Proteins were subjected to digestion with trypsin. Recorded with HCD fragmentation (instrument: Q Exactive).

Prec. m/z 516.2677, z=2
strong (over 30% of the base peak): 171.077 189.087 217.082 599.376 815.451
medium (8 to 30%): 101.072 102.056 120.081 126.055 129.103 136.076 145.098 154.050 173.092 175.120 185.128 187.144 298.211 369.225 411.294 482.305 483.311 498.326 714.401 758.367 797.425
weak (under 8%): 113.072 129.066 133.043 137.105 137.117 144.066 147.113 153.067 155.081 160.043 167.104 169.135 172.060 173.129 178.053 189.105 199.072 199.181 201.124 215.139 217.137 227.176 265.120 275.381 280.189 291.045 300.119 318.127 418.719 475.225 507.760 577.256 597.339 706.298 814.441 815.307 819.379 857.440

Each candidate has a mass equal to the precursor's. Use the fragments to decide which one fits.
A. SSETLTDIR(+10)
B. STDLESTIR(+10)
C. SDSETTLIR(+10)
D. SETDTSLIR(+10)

D

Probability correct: 99%
Labelled peaks: 185.128 -> y1, 298.211 -> y2, 411.294 -> y3, 498.326 -> y4, 599.376 -> y5, 714.401 -> y6, 815.451 -> y7, 217.082 -> b2, 318.127 -> b3, 199.072 -> b2-H2O, 300.119 -> b3-H2O, 189.087 -> a2, 507.760 -> precursor-NH3^2+, 173.129 -> internal SL-CO, 199.181 -> internal LI-CO, 201.124 -> internal SL, 227.176 -> internal LI, 102.056 -> imm(E)